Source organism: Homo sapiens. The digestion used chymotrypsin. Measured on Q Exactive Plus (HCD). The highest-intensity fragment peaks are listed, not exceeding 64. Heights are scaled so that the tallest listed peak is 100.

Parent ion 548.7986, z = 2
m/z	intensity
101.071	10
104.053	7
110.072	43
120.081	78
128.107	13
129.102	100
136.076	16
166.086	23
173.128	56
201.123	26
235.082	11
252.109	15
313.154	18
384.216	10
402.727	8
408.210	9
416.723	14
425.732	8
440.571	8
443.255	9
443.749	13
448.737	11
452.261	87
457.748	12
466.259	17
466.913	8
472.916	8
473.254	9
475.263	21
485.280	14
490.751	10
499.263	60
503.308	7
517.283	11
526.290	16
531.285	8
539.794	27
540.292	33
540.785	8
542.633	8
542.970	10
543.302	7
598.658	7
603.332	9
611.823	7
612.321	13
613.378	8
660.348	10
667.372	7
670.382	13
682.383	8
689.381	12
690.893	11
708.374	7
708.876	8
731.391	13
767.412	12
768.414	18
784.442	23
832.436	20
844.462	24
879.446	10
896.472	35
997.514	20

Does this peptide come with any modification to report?
No, there is none to report.

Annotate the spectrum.
y1	166.09
y2	313.15
y6	768.41
y7	896.47
y7++	448.74
y8	997.51
y8++	499.26
b2	201.12
b4	485.28
b5	613.38
b7	784.44
b8++	466.26
y7-NH3	879.45
y8-NH3++	490.75
b7-NH3	767.41
b8-NH3++	457.75
a2	173.13
precursor-H2O++	539.79
imm Q	101.07
imm F	120.08
precursor-H2O++ isotope	540.29

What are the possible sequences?
VTQRKGNFF (high, 99%)